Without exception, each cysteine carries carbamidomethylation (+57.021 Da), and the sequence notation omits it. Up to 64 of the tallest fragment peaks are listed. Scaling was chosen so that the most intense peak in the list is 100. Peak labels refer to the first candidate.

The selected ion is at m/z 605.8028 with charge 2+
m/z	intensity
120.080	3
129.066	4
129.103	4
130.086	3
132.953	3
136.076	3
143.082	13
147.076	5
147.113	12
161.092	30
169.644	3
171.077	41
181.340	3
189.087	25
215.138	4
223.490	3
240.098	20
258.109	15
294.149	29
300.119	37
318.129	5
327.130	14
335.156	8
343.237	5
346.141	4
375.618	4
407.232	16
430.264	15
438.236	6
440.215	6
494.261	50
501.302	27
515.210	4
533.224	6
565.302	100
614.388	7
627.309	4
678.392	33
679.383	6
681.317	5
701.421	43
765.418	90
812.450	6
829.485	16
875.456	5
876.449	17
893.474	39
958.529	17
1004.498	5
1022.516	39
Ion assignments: y5 = 565.302, y7 = 765.418, y4 = 494.261, y7-CH4SO = 701.421, b2-H2O = 171.077, y9 = 1022.516, y8 = 893.474, b3-H2O = 300.119, y6 = 678.392, a2 = 161.092, y2 = 294.149, y5-CH4SO = 501.302, b2 = 189.087, internal-EQ-H2O = 240.098, y8-NH3 = 876.449, y3 = 407.232, y4-CH4SO = 430.264, internal-EQ = 258.109, y1 = 147.113, y6-CH4SO = 614.388, b5 = 533.224, y8-H2O++ = 438.236, y9-H2O = 1004.498, y3-CH4SO = 343.237, y8-H2O = 875.456, b3 = 318.129, y1-H2O = 129.103, b5-H2O = 515.210, y1-NH3 = 130.086
Assignment: STEQSIASLM[+15.9949]K
Conf.: 0.99
Modified residues: oxidation on M10
Formula: C49H87N13O20S
Theoretical neutral mass: 1209.5911 Da
Error: -0.0 ppm
Bonds covered: 9 of 10
Source protein: MOG interacting and ectopic P-granules protein 1 (LOC113495618, A0A7E5VPI2)
Position in protein: 619-629
Taxon: Trichoplusia ni
Residues the ladder does not order: S1-T2

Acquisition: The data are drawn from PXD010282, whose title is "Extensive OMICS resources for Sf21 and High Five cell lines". Organisms in this study: Spodoptera frugiperda and Trichoplusia ni. Proteolysis was carried out with trypsin. The software merged each recognised isotope cluster into one peak at charge 1.